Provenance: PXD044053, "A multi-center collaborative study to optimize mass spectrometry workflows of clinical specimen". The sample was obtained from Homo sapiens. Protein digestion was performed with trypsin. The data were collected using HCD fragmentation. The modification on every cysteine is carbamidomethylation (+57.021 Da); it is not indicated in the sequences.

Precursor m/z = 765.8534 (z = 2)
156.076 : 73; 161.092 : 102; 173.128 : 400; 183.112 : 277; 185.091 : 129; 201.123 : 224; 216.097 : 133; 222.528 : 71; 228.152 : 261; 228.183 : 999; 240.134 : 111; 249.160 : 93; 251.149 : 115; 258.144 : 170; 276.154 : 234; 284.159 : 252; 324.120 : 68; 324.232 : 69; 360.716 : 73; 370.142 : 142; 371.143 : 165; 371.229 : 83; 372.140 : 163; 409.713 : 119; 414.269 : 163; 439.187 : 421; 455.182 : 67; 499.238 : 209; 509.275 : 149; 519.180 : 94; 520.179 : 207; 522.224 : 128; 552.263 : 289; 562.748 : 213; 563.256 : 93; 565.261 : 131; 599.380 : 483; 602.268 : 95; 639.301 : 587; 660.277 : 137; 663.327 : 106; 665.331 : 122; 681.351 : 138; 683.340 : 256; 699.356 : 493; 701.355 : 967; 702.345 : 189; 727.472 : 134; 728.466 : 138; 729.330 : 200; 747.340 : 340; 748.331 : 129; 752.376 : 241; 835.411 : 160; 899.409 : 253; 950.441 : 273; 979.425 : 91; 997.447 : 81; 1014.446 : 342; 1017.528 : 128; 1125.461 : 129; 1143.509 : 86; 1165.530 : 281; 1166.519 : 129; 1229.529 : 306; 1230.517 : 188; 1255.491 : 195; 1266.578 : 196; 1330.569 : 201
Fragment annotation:
y5: 639.301
y3: 439.187
a2: 173.128
y8: 1014.446
y10: 1229.529
y4: 552.263
y10-CH4SO: 1165.530
b2-H2O: 183.112
y8-CH4SO: 950.441
y7: 899.409
b3-H2O: 284.159
y6: 752.376
y2: 276.154
b2: 201.123
y9-H2O++: 562.748
b5-H2O: 499.238
y11: 1330.569
y11-CH4SO: 1266.578
y2-H2O: 258.144
y7-CH4SO: 835.411
y9-NH3: 1125.461
b9: 979.425
Candidate peptides:
1. VTTSQDM(+15.99)LSIM(+31.99)EK (90%)
Explained intensity: 40% | Backbone bonds with an ion: 9 of 12 | Neutral mass: 1529.692 Da | Residues the ladder does not order: V1-T2, S4-Q5, E12-K13